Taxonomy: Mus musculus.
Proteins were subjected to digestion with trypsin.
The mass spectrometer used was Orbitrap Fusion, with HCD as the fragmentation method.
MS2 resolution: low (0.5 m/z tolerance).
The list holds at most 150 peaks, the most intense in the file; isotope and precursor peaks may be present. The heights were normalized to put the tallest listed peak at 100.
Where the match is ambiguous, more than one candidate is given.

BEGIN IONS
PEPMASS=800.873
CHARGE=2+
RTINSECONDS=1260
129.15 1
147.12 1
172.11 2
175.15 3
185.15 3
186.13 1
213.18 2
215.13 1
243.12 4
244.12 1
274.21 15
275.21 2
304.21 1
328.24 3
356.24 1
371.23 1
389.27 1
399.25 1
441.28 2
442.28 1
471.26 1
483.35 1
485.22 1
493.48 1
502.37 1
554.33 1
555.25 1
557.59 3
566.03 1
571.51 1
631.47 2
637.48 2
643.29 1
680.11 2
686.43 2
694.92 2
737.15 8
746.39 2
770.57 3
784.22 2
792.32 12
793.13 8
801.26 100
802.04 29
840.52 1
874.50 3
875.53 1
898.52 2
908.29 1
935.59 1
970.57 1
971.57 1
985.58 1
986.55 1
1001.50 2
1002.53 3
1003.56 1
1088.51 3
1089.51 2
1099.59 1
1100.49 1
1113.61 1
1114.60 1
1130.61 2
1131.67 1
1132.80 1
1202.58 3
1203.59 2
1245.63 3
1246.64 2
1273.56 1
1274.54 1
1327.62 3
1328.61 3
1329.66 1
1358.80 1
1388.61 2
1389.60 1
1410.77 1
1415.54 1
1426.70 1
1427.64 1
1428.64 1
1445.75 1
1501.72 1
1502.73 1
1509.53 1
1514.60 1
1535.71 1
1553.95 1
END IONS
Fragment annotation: 175.15 is y1+ +R; 304.21 is y2+ +E; 441.28 is y3+ +H; 554.33 is y4+ +L; 770.57 is y6+ +SE; 898.52 is y7+ +Q; 1001.50 is y8+ +C; 1088.51 is y9+ +S; 1202.58 is y10+ +N; 1273.56 is y11+ +A; 637.48 is y11++; 1388.61 is y12+ +D; 694.92 is y12++; 1501.72 is y13+ +L; 213.18 is b2+ +VL; 328.24 is b3+ +D; 399.25 is b4+ +A; 1426.70 is b13+; 185.15 is a2+; 371.23 is a4+; 485.22 is a5+; 792.32 is prec-H2O++; 442.28 is y3+ isotope; 1089.51 is y9+ isotope; 1203.59 is y10+ isotope; 1274.54 is y11+ isotope; 1389.60 is y12+ isotope; 1427.64 is b13+ isotope; 1502.73 is y13+ isotope
Sequences that fit:
1. VLDANSCQSELHER, near certain, 99%
From protein: Serine/threonine-protein kinase MARK2 (Mark2, Q05512); Residues: 705-718; Protein's organism: Mus musculus; Precursor neutral mass: 1599.731 Da; Order taken from the database: S9-E10